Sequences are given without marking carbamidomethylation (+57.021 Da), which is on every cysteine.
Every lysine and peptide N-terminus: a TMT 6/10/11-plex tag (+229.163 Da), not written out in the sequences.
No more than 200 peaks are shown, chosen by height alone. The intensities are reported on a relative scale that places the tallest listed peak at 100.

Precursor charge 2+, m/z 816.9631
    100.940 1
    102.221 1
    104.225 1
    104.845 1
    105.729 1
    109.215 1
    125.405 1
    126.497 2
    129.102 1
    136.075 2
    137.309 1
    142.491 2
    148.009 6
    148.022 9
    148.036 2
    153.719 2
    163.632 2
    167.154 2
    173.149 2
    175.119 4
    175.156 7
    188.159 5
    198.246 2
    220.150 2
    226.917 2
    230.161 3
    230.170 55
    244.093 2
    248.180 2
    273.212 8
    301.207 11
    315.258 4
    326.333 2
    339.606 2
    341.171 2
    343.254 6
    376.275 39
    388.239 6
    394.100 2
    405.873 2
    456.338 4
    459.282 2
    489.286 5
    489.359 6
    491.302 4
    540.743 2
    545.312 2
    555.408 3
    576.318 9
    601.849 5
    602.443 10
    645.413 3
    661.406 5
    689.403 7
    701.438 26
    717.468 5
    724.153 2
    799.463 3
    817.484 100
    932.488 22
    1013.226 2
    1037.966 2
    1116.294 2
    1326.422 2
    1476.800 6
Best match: ASTSLQDPLDK (very high, 99%)
Modified residues: only the fixed ones
Molecular formula: C65[13C]8H123N15[15N]2O24
Precursor error: -1.2 ppm
Intensity explained: 45%
Cleavages seen: 8 of 10
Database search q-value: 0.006
Species: Mus musculus
Measured neutral mass: 1631.912 Da
Interpreted peaks:
mz,ion
230.170,whole tag
244.093,int QD
273.212,a(1)
301.207,b(1)
376.275,y(1)
388.239,b(2)
489.286,b(3)
491.302,y(2)
576.318,b(4)
661.406,a(5)
689.403,b(5)
701.438,y(4)
932.488,b(7)

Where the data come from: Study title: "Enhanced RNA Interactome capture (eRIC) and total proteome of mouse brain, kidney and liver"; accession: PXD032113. Taxon: Mus musculus. Ex vivo enhanced RNA interactome capture (eRIC) was used to define the RNA-bound proteomes of mouse brain, kidney and liver, comparing UV-crosslinked organ cryosections with non-crosslinked controls and with the total proteome input. Conditions of this sample: strain: C57BL/6J; genotype: wild type. The sample was digested using trypsin. Measurements were performed with Orbitrap Fusion Lumos as the instrument.